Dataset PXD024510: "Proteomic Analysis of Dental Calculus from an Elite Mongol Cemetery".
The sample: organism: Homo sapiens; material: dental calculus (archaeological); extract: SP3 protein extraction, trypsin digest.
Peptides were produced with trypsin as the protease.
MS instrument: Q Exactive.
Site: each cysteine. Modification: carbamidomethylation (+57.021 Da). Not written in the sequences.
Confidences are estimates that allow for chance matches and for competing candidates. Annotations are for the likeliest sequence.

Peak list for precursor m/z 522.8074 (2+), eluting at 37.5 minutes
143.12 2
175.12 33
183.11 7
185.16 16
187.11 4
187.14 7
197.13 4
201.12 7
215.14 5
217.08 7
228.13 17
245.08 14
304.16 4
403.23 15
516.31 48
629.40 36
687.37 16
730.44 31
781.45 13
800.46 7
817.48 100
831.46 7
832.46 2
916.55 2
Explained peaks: y1 (175.12), y2 (304.16), y3 (403.23), y4 (516.31), y5 (629.40), y6 (730.44), y7 (817.48), y8 (916.55), b3 (228.13), internal VS (187.11), internal TI-CO (187.14), internal TI-H2O (197.13), internal TI (215.14)
Suggested sequence: GAVSTILVER 99%
Mods: none | Chemical formula: C45H81N13O15 | Mass error: +2.6 ppm | Bonds covered: 8 of 9 | Observed mass: 1043.600 Da | Order taken from the database: G1-A2